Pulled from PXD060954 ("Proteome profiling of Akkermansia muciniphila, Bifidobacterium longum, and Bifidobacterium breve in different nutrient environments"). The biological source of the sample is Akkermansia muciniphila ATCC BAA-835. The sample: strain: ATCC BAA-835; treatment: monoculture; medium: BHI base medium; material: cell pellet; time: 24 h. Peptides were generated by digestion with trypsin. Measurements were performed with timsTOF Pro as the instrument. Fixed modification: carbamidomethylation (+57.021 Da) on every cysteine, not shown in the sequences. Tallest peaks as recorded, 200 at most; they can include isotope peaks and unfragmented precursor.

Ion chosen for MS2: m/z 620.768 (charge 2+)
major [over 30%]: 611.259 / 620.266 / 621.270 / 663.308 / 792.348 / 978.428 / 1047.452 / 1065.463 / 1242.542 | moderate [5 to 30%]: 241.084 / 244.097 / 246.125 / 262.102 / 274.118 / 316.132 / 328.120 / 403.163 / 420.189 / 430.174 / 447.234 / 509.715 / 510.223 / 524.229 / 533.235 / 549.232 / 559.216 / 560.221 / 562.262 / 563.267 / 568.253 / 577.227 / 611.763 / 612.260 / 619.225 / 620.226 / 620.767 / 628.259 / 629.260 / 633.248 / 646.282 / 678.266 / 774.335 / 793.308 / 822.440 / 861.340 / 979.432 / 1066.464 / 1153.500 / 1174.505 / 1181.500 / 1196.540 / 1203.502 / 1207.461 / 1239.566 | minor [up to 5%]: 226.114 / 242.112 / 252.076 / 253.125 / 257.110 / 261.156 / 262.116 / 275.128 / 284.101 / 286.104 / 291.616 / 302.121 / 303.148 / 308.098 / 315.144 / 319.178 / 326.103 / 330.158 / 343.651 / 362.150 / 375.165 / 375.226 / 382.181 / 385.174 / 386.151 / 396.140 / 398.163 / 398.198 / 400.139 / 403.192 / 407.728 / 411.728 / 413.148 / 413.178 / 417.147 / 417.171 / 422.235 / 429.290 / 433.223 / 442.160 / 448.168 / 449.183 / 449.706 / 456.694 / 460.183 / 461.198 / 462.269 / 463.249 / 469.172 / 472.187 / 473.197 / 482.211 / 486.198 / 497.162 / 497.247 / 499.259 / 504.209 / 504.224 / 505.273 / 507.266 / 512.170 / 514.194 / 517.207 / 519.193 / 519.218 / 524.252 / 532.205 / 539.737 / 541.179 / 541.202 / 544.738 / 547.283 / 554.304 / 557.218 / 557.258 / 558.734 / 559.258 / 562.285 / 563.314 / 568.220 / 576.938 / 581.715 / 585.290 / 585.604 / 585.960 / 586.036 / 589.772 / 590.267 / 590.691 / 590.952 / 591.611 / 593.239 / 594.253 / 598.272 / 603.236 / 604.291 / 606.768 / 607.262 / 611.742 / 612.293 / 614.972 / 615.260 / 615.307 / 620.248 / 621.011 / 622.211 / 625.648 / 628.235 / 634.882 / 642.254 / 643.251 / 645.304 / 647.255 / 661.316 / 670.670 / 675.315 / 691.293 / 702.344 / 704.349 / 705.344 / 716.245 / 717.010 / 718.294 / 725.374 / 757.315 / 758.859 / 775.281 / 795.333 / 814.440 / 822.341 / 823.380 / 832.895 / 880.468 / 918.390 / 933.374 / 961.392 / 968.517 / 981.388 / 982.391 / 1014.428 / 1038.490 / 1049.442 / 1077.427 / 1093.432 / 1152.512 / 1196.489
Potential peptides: unassigned